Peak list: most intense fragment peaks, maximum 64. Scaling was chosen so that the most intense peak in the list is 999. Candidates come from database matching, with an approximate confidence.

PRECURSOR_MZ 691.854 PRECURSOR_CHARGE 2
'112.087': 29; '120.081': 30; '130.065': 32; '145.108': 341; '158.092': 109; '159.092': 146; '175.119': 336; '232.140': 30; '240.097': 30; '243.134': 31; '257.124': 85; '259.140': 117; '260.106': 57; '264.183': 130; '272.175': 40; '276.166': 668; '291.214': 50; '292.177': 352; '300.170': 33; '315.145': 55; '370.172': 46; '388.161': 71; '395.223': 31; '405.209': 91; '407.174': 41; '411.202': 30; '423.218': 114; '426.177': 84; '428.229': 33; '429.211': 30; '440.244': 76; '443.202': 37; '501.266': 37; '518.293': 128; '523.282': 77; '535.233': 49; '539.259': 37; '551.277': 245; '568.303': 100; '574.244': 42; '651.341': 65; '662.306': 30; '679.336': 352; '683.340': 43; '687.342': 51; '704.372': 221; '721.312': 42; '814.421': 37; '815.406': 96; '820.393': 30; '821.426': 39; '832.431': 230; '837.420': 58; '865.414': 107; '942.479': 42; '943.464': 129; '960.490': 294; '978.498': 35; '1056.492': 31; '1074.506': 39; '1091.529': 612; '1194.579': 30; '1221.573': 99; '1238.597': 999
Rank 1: [iTRAQ4plex]-FMQQWLETR (99%)
Modified residues: an iTRAQ 4-plex tag on the N-terminus
Chemical formula: C60[13C]3H95N16[15N]O16S
Calculated monoisotopic mass: 1381.6934 Da
Intensity explained: 75%
Bond coverage: 8 of 8
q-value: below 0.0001
Organism: Mus musculus
Precursor neutral mass: 1381.693 Da
Stretches of unproven order: none
Interpreted peaks:
y1: 175.119
y2: 276.166
y3: 405.209
y4: 518.293
y5: 704.372
y6: 832.431
y7: 960.490
y8: 1091.529
b1: 292.177
b2: 423.218
b3: 551.277
b4: 679.336
b5: 865.414
b6: 978.498
y1-NH3: 158.092
y2-NH3: 259.140
y4-NH3: 501.266
y5-NH3: 687.342
y6-H2O: 814.421
y6-NH3: 815.406
y7-H2O: 942.479
y7-NH3: 943.464
y8-NH3: 1074.506
b4-NH3: 662.306
a1: 264.183
a2: 395.223
a3: 523.282
a4: 651.341
a5: 837.420
parent-NH3++: 683.340
LE internal: 243.134
QQ internal: 257.124
MQ internal: 260.106
WL-CO internal: 272.175
WL internal: 300.170
QW internal: 315.145
WLE-H2O internal: 411.202
QWL internal: 428.229
WLE internal: 429.211
QQW internal: 443.202
MQQW internal: 574.244
R-NH3 immonium: 112.087
F immonium: 120.081
W immonium: 159.092
cleaved tag: 145.108

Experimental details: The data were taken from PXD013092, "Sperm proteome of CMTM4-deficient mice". Sample origin: Mus musculus. Recorded for this sample: material: sperm; itraq mix: Cmtm4 knockout and wild type. The proteins had been digested by trypsin. The measurements were made on Q Exactive.